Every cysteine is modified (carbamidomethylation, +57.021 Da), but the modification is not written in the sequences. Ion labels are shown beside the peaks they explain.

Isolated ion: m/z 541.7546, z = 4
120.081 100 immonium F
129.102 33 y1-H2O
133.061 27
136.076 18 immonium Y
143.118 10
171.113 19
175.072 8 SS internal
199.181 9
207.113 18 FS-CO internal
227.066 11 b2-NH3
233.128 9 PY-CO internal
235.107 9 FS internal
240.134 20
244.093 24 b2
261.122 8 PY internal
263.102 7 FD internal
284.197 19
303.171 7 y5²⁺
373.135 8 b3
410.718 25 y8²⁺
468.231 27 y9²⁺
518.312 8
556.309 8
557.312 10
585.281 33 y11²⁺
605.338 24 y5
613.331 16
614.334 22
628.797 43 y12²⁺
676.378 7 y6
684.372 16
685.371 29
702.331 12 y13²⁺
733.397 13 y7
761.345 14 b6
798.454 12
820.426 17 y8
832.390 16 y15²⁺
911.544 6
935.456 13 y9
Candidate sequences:
* DQEKPYFSSFDSGASTNRK (prob. 0.99)
PTMs: none
Chemical formula: C93H138N26O34
Theoretical neutral mass: 2162.9869 Da
Mass error: +1.1 ppm
Matched intensity: 69%
Cleavages seen: 11 of 18
Order not fixed by the main ion series: D1-Q2, P5-Y6, S9-F10, S15-K19

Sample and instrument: Sample organism: Homo sapiens. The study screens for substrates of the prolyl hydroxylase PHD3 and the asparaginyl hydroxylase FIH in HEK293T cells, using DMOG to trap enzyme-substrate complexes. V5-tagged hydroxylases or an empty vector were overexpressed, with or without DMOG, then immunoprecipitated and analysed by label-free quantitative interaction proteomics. Conditions of this sample: strain: HEK293T; medium: DMEM with 10% fetal calf serum and 2 mM glutamine; method: Q Exactive, HCD, label-free. Proteins were subjected to digestion with trypsin. The fragments were produced by HCD.